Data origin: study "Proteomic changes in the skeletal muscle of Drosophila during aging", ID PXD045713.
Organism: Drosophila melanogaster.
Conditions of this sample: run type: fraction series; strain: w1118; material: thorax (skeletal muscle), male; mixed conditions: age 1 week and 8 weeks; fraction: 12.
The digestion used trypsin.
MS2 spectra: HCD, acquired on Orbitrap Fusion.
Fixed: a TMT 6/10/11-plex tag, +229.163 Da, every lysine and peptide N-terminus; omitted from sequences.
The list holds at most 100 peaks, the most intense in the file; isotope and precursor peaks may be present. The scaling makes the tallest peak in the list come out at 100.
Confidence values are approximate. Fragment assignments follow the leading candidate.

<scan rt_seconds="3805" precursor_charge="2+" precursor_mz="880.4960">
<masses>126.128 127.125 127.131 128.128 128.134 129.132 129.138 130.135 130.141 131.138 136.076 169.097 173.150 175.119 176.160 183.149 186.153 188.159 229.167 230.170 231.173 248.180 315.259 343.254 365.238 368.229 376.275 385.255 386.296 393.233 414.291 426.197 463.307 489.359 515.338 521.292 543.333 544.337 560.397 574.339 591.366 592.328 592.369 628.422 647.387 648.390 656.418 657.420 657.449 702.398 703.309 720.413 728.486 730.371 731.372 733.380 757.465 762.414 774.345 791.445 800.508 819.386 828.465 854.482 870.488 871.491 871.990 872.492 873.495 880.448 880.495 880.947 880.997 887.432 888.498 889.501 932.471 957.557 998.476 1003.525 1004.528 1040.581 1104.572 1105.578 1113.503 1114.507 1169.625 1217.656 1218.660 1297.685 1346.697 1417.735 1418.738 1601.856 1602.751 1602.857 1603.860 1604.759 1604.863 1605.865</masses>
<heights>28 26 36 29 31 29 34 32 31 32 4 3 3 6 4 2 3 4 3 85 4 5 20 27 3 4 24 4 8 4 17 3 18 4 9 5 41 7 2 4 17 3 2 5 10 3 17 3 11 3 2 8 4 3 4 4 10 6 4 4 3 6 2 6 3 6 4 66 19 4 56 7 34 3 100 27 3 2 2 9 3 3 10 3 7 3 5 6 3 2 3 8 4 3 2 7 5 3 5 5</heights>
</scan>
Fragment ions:
376.275: y1 +K
463.307: y2 +S
591.366: y3 +Q
720.413: y4 +E
791.445: y5 +A
888.498: y6 +P
1003.525: y7 +D
1104.572: y8 +T
1217.656: y9 +L
1346.697: y10 +E
1417.735: y11 +A
343.254: b1 +I
414.291: b2 +A
543.333: b3 +E
656.418: b4 +L
757.465: b5 +T
872.492: b6 +D
1040.581: b8 +PA
1169.625: b9 +E
1297.685: b10 +Q
574.339: y3-NH3
702.398: y4-H2O
870.488: y6-H2O
854.482: b6-H2O
315.259: a1
386.296: a2
515.338: a3
628.422: a4
871.491: precursor-H2O^2
880.495: precursor^2
169.097: int. PA
426.197: int. PAEQ
230.170: intact tag
126.128: tag reporter
127.125: tag reporter
127.131: tag reporter
128.128: tag reporter
128.134: tag reporter
129.132: tag reporter
129.138: tag reporter
130.135: tag reporter
130.141: tag reporter
131.138: tag reporter
231.173: intact tag+i
544.337: b3+i
592.369: y3+i
657.420: b4+i
871.990: precursor-H2O^2+i
873.495: b6+i
880.997: precursor^2+i
889.501: y6+i
1004.528: y7+i
1105.578: y8+i
1218.660: y9+i
1418.738: y11+i
Interpretation: IAELTDPAEQSK (near certain, 99%)
PTMs: only the fixed ones; Calculated mass: 1758.9769 Da; Explained intensity: 84%; Bond coverage: 11 of 11; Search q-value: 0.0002